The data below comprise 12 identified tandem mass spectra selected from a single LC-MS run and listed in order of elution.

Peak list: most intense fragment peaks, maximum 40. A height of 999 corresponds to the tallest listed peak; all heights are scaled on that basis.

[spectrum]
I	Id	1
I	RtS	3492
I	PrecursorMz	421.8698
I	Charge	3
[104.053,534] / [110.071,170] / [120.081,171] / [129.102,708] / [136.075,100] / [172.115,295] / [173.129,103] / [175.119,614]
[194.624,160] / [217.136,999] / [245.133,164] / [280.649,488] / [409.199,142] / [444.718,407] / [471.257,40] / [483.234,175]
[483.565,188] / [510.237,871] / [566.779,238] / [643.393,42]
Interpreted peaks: imm(M) at 104.053 | y1 at 175.119 | y3++ at 194.624 | a2 at 217.136 | b2 at 245.133 | y5++ at 280.649 | y8++ at 409.199 | y9++ at 444.718 | y10++ at 510.237 | y11++ at 566.779
Best match: MLMAAADGDGRR (secure, 99%)
Cleavages seen: 7 of 11; Organism: Pseudomonas putida

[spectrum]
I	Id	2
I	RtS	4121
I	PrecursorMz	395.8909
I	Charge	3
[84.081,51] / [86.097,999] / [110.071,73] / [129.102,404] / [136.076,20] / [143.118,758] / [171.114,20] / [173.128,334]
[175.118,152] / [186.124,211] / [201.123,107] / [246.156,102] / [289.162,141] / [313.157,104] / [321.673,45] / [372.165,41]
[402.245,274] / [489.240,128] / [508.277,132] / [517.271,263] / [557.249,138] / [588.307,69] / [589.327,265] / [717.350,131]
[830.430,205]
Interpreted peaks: imm(K-NH3) at 84.081 | imm(L/I) at 86.097 | a2 at 143.118 | b2 at 171.114 | y1 at 175.118 | int. GK at 186.124 | y2 at 246.156 | y4 at 489.240 | y9++ at 508.277 | y5 at 588.307 | y6 at 717.350 | y7 at 830.430
Best match: GIGKLEVNEAR (secure, 99%)
Cleavages seen: 7 of 10; Organism: Pseudomonas putida

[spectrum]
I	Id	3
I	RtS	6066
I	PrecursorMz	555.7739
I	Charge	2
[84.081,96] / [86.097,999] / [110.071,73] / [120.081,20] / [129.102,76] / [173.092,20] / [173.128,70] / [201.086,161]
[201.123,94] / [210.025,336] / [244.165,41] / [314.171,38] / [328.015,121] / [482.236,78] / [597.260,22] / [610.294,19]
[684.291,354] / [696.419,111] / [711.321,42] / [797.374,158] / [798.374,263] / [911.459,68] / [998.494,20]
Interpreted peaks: imm(L/I) at 86.097 | a2 at 173.092 | int. LS-CO at 173.128 | b2 at 201.086 | int. LS at 201.123 | b3 at 314.171 | y4 at 482.236 | y5 at 597.260 | y6 at 684.291 | y7 at 797.374
Best match: EALLSDYSGR (secure, 99%)
Cleavages seen: 5 of 9; Organism: Pseudomonas putida

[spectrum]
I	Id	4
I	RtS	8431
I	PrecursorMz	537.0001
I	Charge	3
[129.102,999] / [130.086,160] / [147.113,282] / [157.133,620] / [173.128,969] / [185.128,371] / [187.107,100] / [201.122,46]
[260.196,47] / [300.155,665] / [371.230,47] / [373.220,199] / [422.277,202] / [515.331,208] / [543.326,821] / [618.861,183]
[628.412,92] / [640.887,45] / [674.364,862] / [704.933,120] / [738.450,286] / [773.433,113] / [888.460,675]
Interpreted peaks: y1-H2O at 129.102 | y1-NH3 at 130.086 | y1 at 147.113 | a2 at 173.128 | b2 at 201.122 | y2 at 260.196 | b11++ at 618.861 | y11++ at 640.887 | y12++ at 704.933 | y6 at 738.450
Best match: SLKKGPFIDLHLLK (probable, 90%)
Cleavages seen: 6 of 13; Organism: Pseudomonas putida
Probable co-eluting peptide: ALDVMGLPTR/2 at m/z 536.80, with b2 at 185.128 | b3 at 300.155 | y3 at 373.220 | y5 at 543.326 | y6 at 674.364 | y7 at 773.433 | y8 at 888.460

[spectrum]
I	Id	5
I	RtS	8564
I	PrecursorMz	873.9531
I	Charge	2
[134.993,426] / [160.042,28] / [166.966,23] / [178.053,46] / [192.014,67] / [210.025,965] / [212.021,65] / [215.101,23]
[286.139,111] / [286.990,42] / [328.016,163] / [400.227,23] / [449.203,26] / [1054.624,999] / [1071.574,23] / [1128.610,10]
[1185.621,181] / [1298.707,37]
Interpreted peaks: b2 at 215.101 | b3 at 286.139 | b4 at 449.203 | y10 at 1071.574 | y11 at 1128.610 | y12 at 1185.621 | y13 at 1298.707
Best match: DVAYIGGPAETGVTQLR (probable, 90%)
Cleavages seen: 6 of 16; Organism: Pseudomonas putida

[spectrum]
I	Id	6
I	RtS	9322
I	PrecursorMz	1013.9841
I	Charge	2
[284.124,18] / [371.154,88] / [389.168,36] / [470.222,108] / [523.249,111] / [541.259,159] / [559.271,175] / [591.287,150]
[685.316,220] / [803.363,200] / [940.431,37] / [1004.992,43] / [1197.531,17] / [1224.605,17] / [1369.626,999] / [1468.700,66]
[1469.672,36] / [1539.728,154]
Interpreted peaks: b3-H2O at 284.124 | b4-H2O at 371.154 | b4 at 389.168 | b5-H2O at 470.222 | b6-H2O at 541.259 | b6 at 559.271 | y5 at 591.287 | y12++ at 685.316 | y7 at 803.363 | y8 at 940.431 | precursor-H2O++ at 1004.992 | b12 at 1224.605 | y12 at 1369.626 | y13 at 1468.700 | y14 at 1539.728
Best match: DSVSVAVPANFHPDFRDPG (probable, 90%)
Cleavages seen: 7 of 18; Organism: Pseudomonas putida

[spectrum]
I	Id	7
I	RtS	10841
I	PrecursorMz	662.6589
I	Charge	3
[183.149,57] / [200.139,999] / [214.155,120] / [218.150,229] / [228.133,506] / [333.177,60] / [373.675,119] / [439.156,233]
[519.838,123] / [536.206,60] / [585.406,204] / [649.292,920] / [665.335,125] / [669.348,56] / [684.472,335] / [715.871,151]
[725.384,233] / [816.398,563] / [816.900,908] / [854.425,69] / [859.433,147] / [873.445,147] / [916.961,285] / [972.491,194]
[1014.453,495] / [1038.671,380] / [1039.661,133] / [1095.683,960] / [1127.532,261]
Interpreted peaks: b7++ at 373.675 | b4 at 439.156 | b5 at 536.206 | b6 at 649.292 | y11++ at 669.348 | y6 at 725.384 | y7 at 854.425 | b8 at 859.433 | y8 at 1014.453 | y9 at 1127.532
Best match: HADDPLPILC(cam)EGLWHGR (secure, 99%)
Cleavages seen: 8 of 16; Organism: Pseudomonas putida

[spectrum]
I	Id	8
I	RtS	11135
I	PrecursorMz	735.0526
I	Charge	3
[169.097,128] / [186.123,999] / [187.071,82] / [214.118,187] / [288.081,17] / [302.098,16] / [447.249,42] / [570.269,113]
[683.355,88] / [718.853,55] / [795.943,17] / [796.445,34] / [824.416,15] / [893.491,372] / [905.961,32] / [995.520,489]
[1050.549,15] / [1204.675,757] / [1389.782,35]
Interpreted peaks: a2 at 186.123 | int. EG at 187.071 | b2 at 214.118 | int. GDD at 288.081 | y7++ at 447.249 | y4 at 570.269 | y5 at 683.355 | y6 at 796.445 | y7 at 893.491 | y18++ at 995.520 | y10 at 1204.675 | y12 at 1389.782
Best match: NVGDDLAEGKPTLPLIYTMR (probable, 90%)
Cleavages seen: 7 of 19; Organism: Pseudomonas putida

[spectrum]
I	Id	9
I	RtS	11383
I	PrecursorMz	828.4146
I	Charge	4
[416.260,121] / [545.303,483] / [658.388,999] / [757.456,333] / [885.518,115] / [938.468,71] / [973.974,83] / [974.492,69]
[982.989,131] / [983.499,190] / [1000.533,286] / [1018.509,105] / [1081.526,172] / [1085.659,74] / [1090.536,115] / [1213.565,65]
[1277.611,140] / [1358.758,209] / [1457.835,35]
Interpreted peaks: y3 at 416.260 | y4 at 545.303 | y5 at 658.388 | y6 at 757.456 | y7 at 885.518 | b17-H2O++ at 938.468 | b18-H2O++ at 973.974 | b18++ at 982.989 | y8-NH3 at 983.499 | y8 at 1000.533 | b19++ at 1018.509 | b21-H2O++ at 1081.526 | b21++ at 1090.536 | b23++ at 1213.565 | b24++ at 1277.611
Best match: EALDAQELVHSTRVDTQAAGSMDQVIEQIR (probable, 90%)
Cleavages seen: 9 of 29; Organism: Pseudomonas putida

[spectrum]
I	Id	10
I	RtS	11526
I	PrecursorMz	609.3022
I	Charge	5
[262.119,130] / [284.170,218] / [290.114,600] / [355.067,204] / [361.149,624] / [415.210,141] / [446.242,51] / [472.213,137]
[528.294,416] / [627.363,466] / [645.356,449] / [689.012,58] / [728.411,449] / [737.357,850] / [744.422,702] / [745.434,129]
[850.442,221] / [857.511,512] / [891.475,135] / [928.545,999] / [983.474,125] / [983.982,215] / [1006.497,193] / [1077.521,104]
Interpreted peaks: y2 at 284.170 | y3 at 415.210 | y7++ at 446.242 | b4 at 472.213 | y4 at 528.294 | y5 at 627.363 | y6 at 728.411 | b7 at 737.357 | b8 at 850.442 | y7 at 891.475 | b18++ at 983.474 | b18++ isotope at 983.982 | y8 at 1006.497
Best match: DAERPPALEDEATRLEATADYTVLMHK (probable, 90%)
Cleavages seen: 11 of 26; Organism: Pseudomonas putida

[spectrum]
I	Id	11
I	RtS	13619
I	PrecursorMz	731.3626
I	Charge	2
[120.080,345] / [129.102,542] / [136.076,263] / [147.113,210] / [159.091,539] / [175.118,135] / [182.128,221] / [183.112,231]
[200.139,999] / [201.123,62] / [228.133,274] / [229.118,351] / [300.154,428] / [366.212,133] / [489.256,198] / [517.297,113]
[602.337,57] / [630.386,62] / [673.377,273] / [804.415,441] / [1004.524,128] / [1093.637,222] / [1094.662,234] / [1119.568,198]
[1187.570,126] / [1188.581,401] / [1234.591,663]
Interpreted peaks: imm(W) at 159.091 | y1 at 175.118 | int. SL-H2O at 183.112 | a2 at 200.139 | int. SL at 201.123 | b2 at 228.133 | int. LD at 229.118 | y3 at 489.256 | y4 at 602.337 | y5 at 673.377 | y6 at 804.415 | y8 at 1004.524 | y9 at 1119.568 | y10 at 1234.591
Best match: NLDDSLMALWQR (secure, 99%)
Cleavages seen: 8 of 11; Organism: Pseudomonas putida

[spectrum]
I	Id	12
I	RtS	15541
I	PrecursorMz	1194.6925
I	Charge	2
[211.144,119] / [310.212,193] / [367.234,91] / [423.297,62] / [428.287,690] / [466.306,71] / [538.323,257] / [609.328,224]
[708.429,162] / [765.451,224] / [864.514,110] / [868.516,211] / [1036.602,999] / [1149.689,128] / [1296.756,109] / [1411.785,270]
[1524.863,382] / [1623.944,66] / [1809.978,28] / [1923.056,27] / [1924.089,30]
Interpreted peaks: int. PL at 211.144 | int. VPL at 310.212 | b4 at 367.234 | int. PLVL at 423.297 | y4 at 428.287 | b5 at 466.306 | int. PLVLD at 538.323 | int. PAPTEI at 609.328 | b8 at 765.451 | b9 at 864.514 | y8 at 868.516 | y10 at 1036.602 | y11 at 1149.689 | y12 at 1296.756 | y13 at 1411.785 | y14 at 1524.863 | y15 at 1623.944 | y17 at 1809.978
Best match: GVPLVLDAVIDFLPAPTEIPAIK (secure, 99%)
Cleavages seen: 11 of 22; Organism: Pseudomonas putida

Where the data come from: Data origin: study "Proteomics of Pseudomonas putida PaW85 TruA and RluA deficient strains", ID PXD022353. The sample is from Pseudomonas putida KT2440. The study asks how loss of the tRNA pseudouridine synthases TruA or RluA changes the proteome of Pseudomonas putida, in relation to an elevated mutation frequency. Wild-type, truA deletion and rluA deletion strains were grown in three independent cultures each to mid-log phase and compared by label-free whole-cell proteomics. Experimental condition: strain: PaW85 (KT2440 isogenic); material: whole cells; genotype: truA deletion; medium: M9 glucose + casamino acids; time: mid-log phase. Protease used: trypsin. What were the spectra measured on? LTQ Orbitrap XL.